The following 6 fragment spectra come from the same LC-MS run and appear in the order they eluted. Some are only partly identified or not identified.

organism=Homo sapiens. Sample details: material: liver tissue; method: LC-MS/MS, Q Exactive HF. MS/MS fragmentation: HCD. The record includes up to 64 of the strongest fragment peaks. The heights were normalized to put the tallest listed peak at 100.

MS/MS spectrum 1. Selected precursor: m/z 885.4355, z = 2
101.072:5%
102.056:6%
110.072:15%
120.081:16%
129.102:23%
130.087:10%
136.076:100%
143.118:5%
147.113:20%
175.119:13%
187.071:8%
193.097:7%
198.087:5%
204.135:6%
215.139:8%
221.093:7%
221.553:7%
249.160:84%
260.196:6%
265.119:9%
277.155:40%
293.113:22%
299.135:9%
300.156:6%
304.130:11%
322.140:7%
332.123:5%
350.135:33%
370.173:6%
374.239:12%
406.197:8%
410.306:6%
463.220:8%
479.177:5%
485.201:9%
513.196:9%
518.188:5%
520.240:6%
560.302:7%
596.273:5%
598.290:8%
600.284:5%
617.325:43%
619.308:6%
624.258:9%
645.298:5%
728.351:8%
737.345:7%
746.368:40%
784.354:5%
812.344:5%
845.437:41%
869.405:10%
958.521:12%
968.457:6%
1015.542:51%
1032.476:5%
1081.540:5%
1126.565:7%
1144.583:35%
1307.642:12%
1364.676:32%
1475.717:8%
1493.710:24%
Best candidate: IYEGYEGLVEGGENIK - secure
Chemical formula: C79H120N18O28
Share of listed intensity explained: 77%
Identified fragments:
101.072:5% = n/a
102.056:6% = imm(E)
110.072:15% = n/a
120.081:16% = n/a
129.102:23% = y1-H2O
130.087:10% = y1-NH3
136.076:100% = imm(Y)
143.118:5% = n/a
147.113:20% = y1
175.119:13% = n/a
187.071:8% = internal-EG
193.097:7% = internal-GY-CO
198.087:5% = n/a
204.135:6% = n/a
215.139:8% = n/a
221.093:7% = internal-GY
221.553:7% = n/a
249.160:84% = a2
260.196:6% = y2
265.119:9% = internal-YE-CO
277.155:40% = b2
293.113:22% = internal-YE
299.135:9% = n/a
300.156:6% = internal-EGL
304.130:11% = n/a
322.140:7% = n/a
332.123:5% = internal-YEG-H2O
350.135:33% = internal-YEG
370.173:6% = n/a
374.239:12% = y3
406.197:8% = b3
410.306:6% = n/a
463.220:8% = b4
479.177:5% = internal-EGYE
485.201:9% = n/a
513.196:9% = internal-YEGY
518.188:5% = n/a
520.240:6% = n/a
560.302:7% = y5
596.273:5% = n/a
598.290:8% = n/a
600.284:5% = n/a
617.325:43% = y6
619.308:6% = n/a
624.258:9% = n/a
645.298:5% = n/a
728.351:8% = y7-H2O
737.345:7% = n/a
746.368:40% = y7
784.354:5% = a7
812.344:5% = b7
845.437:41% = y8
869.405:10% = n/a
958.521:12% = y9
968.457:6% = n/a
1015.542:51% = y10
1032.476:5% = n/a
1081.540:5% = n/a
1126.565:7% = y11-H2O
1144.583:35% = y11
1307.642:12% = y12
1364.676:32% = y13
1475.717:8% = n/a
1493.710:24% = y14

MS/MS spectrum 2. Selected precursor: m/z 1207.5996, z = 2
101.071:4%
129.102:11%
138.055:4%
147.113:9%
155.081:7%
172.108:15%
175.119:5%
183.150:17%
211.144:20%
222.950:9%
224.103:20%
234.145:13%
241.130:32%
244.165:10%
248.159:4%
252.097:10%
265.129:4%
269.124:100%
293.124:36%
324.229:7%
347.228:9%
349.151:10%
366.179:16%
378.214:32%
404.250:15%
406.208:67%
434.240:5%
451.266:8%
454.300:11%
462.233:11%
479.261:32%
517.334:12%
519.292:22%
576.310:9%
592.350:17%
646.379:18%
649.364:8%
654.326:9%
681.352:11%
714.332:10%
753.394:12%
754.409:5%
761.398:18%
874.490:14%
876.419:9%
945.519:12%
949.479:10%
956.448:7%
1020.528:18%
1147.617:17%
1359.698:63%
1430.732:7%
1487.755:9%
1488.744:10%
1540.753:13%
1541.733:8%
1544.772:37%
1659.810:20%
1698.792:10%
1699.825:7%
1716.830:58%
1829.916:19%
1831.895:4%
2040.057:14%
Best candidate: [Carbamyl]-M[Oxidation]ANPIIGNGGAPDTTALDELGLSK - secure
Chemical formula: C101H168N28O38S
Share of listed intensity explained: 25%
Identified fragments:
101.071:4% = n/a
129.102:11% = y1-H2O
138.055:4% = n/a
147.113:9% = y1
155.081:7% = n/a
172.108:15% = n/a
175.119:5% = n/a
183.150:17% = n/a
211.144:20% = n/a
222.950:9% = n/a
224.103:20% = n/a
234.145:13% = y2
241.130:32% = n/a
244.165:10% = n/a
248.159:4% = n/a
252.097:10% = n/a
265.129:4% = n/a
269.124:100% = n/a
293.124:36% = n/a
324.229:7% = internal-PII
347.228:9% = y3
349.151:10% = n/a
366.179:16% = n/a
378.214:32% = n/a
404.250:15% = y4
406.208:67% = n/a
434.240:5% = n/a
451.266:8% = n/a
454.300:11% = n/a
462.233:11% = n/a
479.261:32% = n/a
517.334:12% = y5
519.292:22% = n/a
576.310:9% = n/a
592.350:17% = n/a
646.379:18% = y6
649.364:8% = n/a
654.326:9% = n/a
681.352:11% = n/a
714.332:10% = n/a
753.394:12% = n/a
754.409:5% = n/a
761.398:18% = y7
874.490:14% = y8
876.419:9% = n/a
945.519:12% = y9
949.479:10% = n/a
956.448:7% = n/a
1020.528:18% = n/a
1147.617:17% = y11
1359.698:63% = y13
1430.732:7% = y14
1487.755:9% = y15
1488.744:10% = n/a
1540.753:13% = n/a
1541.733:8% = n/a
1544.772:37% = y16
1659.810:20% = n/a
1698.792:10% = n/a
1699.825:7% = n/a
1716.830:58% = n/a
1829.916:19% = n/a
1831.895:4% = n/a
2040.057:14% = n/a

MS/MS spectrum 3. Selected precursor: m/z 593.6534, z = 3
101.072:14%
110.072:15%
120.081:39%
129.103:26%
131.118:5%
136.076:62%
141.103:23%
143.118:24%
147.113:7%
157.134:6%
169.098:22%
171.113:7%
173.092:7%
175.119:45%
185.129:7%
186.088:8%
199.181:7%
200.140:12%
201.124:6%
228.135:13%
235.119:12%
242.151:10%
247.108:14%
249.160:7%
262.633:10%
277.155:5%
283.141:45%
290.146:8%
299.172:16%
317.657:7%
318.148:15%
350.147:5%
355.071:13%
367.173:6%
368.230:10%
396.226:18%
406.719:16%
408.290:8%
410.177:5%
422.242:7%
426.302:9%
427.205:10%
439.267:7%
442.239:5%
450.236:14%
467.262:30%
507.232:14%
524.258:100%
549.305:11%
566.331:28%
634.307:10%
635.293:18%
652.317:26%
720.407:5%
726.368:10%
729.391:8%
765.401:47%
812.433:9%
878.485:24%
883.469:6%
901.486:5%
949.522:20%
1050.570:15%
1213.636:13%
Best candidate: PANLAVYTALLQPHDR - probable
Chemical formula: C80H127N23O23
Share of listed intensity explained: 81%
Identified fragments:
101.072:14% = imm(Q)
110.072:15% = imm(H)
120.081:39% = n/a
129.103:26% = n/a
131.118:5% = n/a
136.076:62% = imm(Y)
141.103:23% = a2
143.118:24% = internal-AV-CO
147.113:7% = n/a
157.134:6% = internal-LA-CO
169.098:22% = b2
171.113:7% = internal-AV
173.092:7% = internal-TA
175.119:45% = y1
185.129:7% = internal-LA
186.088:8% = internal-AN
199.181:7% = n/a
200.140:12% = internal-NL-CO
201.124:6% = n/a
228.135:13% = internal-NL
235.119:12% = internal-PH
242.151:10% = internal-LQ
247.108:14% = n/a
249.160:7% = n/a
262.633:10% = y4++
277.155:5% = n/a
283.141:45% = b3
290.146:8% = y2
299.172:16% = internal-ANL
317.657:7% = y5-H2O++
318.148:15% = y5-NH3++
350.147:5% = internal-PHD
355.071:13% = n/a
367.173:6% = n/a
368.230:10% = a4
396.226:18% = b4
406.719:16% = n/a
408.290:8% = n/a
410.177:5% = y3-NH3
422.242:7% = n/a
426.302:9% = n/a
427.205:10% = y3
439.267:7% = a5
442.239:5% = n/a
450.236:14% = b5-NH3
467.262:30% = b5
507.232:14% = y4-NH3
524.258:100% = y4
549.305:11% = b6-NH3
566.331:28% = b6
634.307:10% = y5-H2O
635.293:18% = y5-NH3
652.317:26% = y5
720.407:5% = n/a
726.368:10% = n/a
729.391:8% = b7
765.401:47% = y6
812.433:9% = b8-H2O
878.485:24% = y7
883.469:6% = b9-H2O
901.486:5% = b9
949.522:20% = y8
1050.570:15% = y9
1213.636:13% = y10

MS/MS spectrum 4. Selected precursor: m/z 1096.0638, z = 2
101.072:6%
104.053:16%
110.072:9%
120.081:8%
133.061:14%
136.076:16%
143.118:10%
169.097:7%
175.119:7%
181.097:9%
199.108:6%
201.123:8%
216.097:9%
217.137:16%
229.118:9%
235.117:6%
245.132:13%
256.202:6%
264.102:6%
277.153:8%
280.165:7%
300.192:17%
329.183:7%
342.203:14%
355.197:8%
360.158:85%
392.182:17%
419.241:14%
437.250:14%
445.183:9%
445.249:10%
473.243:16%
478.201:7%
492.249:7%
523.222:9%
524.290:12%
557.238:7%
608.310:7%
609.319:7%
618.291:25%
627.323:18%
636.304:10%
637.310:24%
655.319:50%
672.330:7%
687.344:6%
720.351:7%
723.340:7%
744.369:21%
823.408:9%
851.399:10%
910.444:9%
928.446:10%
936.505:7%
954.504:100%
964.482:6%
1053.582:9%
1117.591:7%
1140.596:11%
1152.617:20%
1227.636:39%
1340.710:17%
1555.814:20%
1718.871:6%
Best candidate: MLDLYSQISSVPIGYSHPAL - secure
Chemical formula: C100H155N23O30S
Share of listed intensity explained: 75%
Identified fragments:
101.072:6% = imm(Q)
104.053:16% = imm(M)
110.072:9% = imm(H)
120.081:8% = n/a
133.061:14% = n/a
136.076:16% = imm(Y)
143.118:10% = n/a
169.097:7% = internal-PA
175.119:7% = n/a
181.097:9% = n/a
199.108:6% = n/a
201.123:8% = internal-IS
216.097:9% = internal-SQ
217.137:16% = a2
229.118:9% = internal-LD
235.117:6% = internal-HP
245.132:13% = b2
256.202:6% = n/a
264.102:6% = n/a
277.153:8% = internal-LY
280.165:7% = n/a
300.192:17% = y3
329.183:7% = internal-SQI
342.203:14% = internal-LDL
355.197:8% = n/a
360.158:85% = b3
392.182:17% = internal-DLY
419.241:14% = y4-H2O
437.250:14% = y4
445.183:9% = internal-GYSH
445.249:10% = a4
473.243:16% = b4
478.201:7% = n/a
492.249:7% = internal-LYSQ
523.222:9% = n/a
524.290:12% = n/a
557.238:7% = n/a
608.310:7% = a5
609.319:7% = n/a
618.291:25% = b5-H2O
627.323:18% = n/a
636.304:10% = b5
637.310:24% = n/a
655.319:50% = internal-PIGYSH
672.330:7% = n/a
687.344:6% = y6
720.351:7% = n/a
723.340:7% = b6
744.369:21% = y7
823.408:9% = a7
851.399:10% = b7
910.444:9% = n/a
928.446:10% = n/a
936.505:7% = n/a
954.504:100% = y9
964.482:6% = b8
1053.582:9% = y10
1117.591:7% = n/a
1140.596:11% = y11
1152.617:20% = n/a
1227.636:39% = y12
1340.710:17% = y13
1555.814:20% = y15
1718.871:6% = y16

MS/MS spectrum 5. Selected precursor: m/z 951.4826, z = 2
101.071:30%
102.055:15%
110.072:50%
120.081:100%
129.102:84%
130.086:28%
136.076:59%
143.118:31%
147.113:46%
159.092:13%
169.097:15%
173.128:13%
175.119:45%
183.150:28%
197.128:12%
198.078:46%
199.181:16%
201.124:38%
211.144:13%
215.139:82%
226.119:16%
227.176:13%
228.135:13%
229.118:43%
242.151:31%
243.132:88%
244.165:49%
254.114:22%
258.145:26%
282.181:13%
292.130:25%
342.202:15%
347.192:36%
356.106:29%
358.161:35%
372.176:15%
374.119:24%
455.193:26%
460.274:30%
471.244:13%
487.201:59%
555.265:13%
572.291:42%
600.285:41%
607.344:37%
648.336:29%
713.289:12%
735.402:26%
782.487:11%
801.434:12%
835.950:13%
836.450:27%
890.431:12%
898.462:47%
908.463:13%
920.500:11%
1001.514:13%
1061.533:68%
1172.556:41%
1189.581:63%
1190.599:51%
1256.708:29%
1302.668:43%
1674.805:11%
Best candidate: LEEDLIQYYQFLAEK - secure
Chemical formula: C89H132N18O28
Share of listed intensity explained: 69%
Identified fragments:
101.071:30% = imm(Q)
102.055:15% = imm(E)
110.072:50% = n/a
120.081:100% = imm(F)
129.102:84% = y1-H2O
130.086:28% = y1-NH3
136.076:59% = imm(Y)
143.118:31% = n/a
147.113:46% = y1
159.092:13% = n/a
169.097:15% = n/a
173.128:13% = n/a
175.119:45% = n/a
183.150:28% = n/a
197.128:12% = n/a
198.078:46% = n/a
199.181:16% = internal-LI-CO
201.124:38% = internal-DL-CO
211.144:13% = n/a
215.139:82% = a2
226.119:16% = n/a
227.176:13% = internal-LI
228.135:13% = n/a
229.118:43% = internal-DL
242.151:31% = internal-IQ
243.132:88% = b2
244.165:49% = n/a
254.114:22% = n/a
258.145:26% = y2-H2O
282.181:13% = n/a
292.130:25% = internal-QY
342.202:15% = internal-DLI
347.192:36% = y3
356.106:29% = internal-EED-H2O
358.161:35% = internal-EDL
372.176:15% = b3
374.119:24% = internal-EED
455.193:26% = internal-QYY
460.274:30% = y4
471.244:13% = internal-EDLI
487.201:59% = b4
555.265:13% = n/a
572.291:42% = a5
600.285:41% = b5
607.344:37% = y5
648.336:29% = n/a
713.289:12% = n/a
735.402:26% = y6
782.487:11% = n/a
801.434:12% = n/a
835.950:13% = n/a
836.450:27% = n/a
890.431:12% = n/a
898.462:47% = y7
908.463:13% = n/a
920.500:11% = n/a
1001.514:13% = n/a
1061.533:68% = y8
1172.556:41% = y9-NH3
1189.581:63% = y9
1190.599:51% = n/a
1256.708:29% = n/a
1302.668:43% = y10
1674.805:11% = n/a

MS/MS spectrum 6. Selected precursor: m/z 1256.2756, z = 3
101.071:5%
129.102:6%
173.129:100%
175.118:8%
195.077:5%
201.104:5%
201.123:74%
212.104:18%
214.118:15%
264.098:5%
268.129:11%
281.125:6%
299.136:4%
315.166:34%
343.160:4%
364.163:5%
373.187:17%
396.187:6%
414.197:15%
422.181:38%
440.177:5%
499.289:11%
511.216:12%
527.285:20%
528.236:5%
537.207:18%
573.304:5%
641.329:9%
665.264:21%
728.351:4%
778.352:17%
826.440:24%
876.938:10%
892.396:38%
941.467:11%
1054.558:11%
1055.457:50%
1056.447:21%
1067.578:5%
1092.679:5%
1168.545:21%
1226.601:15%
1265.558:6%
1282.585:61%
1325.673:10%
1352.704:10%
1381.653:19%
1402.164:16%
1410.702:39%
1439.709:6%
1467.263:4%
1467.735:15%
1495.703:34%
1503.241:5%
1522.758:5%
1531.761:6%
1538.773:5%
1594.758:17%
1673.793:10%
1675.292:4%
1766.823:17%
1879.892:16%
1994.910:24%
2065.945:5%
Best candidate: GTVN[Deamidated]PSTGALPFQSLMVADLGDVNVNLYNLQDSC[Carbamidomethyl]R - uncertain; or GTVNPSTGALPFQ[Deamidated]SLMVADLGDVNVNLYNLQDSC[Carbamidomethyl]R - outside chance; or GTVNPSTGALPFQSLMVADLGDVNVNLYNLQDSC[Carbamidomethyl]R picked at isotope +1 - outside chance
Identified fragments (best match):
101.071:5% = imm(Q)
129.102:6% = n/a
173.129:100% = n/a
175.118:8% = y1
195.077:5% = n/a
201.104:5% = n/a
201.123:74% = n/a
212.104:18% = n/a
214.118:15% = n/a
264.098:5% = n/a
268.129:11% = n/a
281.125:6% = n/a
299.136:4% = n/a
315.166:34% = n/a
343.160:4% = internal-PSTG
364.163:5% = n/a
373.187:17% = internal-PFQ
396.187:6% = n/a
414.197:15% = internal-PSTGA
422.181:38% = y3
440.177:5% = n/a
499.289:11% = n/a
511.216:12% = n/a
527.285:20% = internal-PSTGAL
528.236:5% = y8++
537.207:18% = y4
573.304:5% = internal-PFQSL
641.329:9% = n/a
665.264:21% = y5
728.351:4% = n/a
778.352:17% = y6
826.440:24% = n/a
876.938:10% = n/a
892.396:38% = y7
941.467:11% = n/a
1054.558:11% = n/a
1055.457:50% = y8
1056.447:21% = n/a
1067.578:5% = n/a
1092.679:5% = n/a
1168.545:21% = y9
1226.601:15% = n/a
1265.558:6% = y10-NH3
1282.585:61% = y10
1325.673:10% = n/a
1352.704:10% = n/a
1381.653:19% = y11
1402.164:16% = n/a
1410.702:39% = n/a
1439.709:6% = n/a
1467.263:4% = n/a
1467.735:15% = n/a
1495.703:34% = y12
1503.241:5% = n/a
1522.758:5% = n/a
1531.761:6% = n/a
1538.773:5% = n/a
1594.758:17% = y13
1673.793:10% = n/a
1675.292:4% = n/a
1766.823:17% = y15
1879.892:16% = y16
1994.910:24% = y17
2065.945:5% = y18